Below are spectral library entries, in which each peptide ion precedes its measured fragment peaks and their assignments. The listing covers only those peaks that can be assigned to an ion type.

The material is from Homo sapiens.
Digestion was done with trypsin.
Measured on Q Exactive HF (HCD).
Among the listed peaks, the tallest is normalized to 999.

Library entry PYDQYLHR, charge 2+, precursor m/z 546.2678
136.076,999 = immonium Y | 233.129,890 = a2 | 175.119,754 = y1 | 110.072,522 = immonium H
831.407,503 = y6 | 716.385,252 = y5 | 994.475,216 = y7 | 312.177,199 = y2
376.151,198 = b3 | 101.072,148 = immonium Q | 425.263,142 = y3 | 588.326,133 = y4
261.123,92 = b2 | 407.154,85 = internal-YDQ
ID confidence: very high, 99%

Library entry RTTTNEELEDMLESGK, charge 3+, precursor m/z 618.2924
832.380,999 = b7 | 102.056,638 = immonium E | 703.338,518 = b6 | 908.405,497 = y8
779.362,456 = y7 | 129.103,449 = y1-H2O | 291.166,423 = y3 | 574.296,371 = b5
1021.495,308 = y9 | 420.210,280 = y4 | 147.113,258 = y1 | 533.297,251 = y5
664.336,225 = y6 | 215.139,219 = internal-EL-CO | 945.468,190 = b8 | 804.390,178 = a7
243.134,162 = internal-EL | 130.087,159 = y1-NH3 | 104.053,156 = immonium M | 890.385,128 = y8-H2O
1189.530,125 = b10 | 204.135,116 = y2 | 815.358,111 = b7-NH3 | 402.198,110 = y4-H2O
358.161,103 = internal-LED | 359.202,98 = b3 | 460.249,86 = b4 | 259.092,84 = internal-EE
241.082,80 = internal-EE-H2O
ID confidence: very high, 99%

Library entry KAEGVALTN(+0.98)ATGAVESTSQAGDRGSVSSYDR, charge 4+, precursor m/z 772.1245
901.403,999 = y17++ | 836.880,640 = y16++ | 950.938,458 = y18++ | 1014.966,405 = y20++
175.119,303 = y1 | 742.841,243 = y14++ | 1185.615,234 = b13 | 793.365,234 = y15++
548.789,179 = b12-H2O++ | 892.400,163 = y17-H2O++ | 885.475,157 = b9 | 986.463,136 = y19++
956.509,131 = b10 | 556.308,130 = b6 | 669.395,129 = b7 | 200.140,108 = b2
228.135,105 = internal-GVA | 1065.481,105 = y21++ | 485.271,96 = b5 | 599.776,95 = y11++
699.322,88 = y13++ | 635.298,88 = y12++ | 520.270,78 = b11-H2O++ | 593.310,71 = b13++
557.794,71 = b12++ | 1114.573,69 = b12 | 513.752,67 = y9++ | 229.118,61 = internal-VE
627.276,60 = y5 | 770.434,53 = b8 | 357.177,52 = internal-AEGV | 217.081,47 = internal-TN(+0.98)
584.303,46 = b13-H2O++ | 329.184,45 = b3 | 201.123,44 = internal-VE-CO
ID confidence: very high, 98%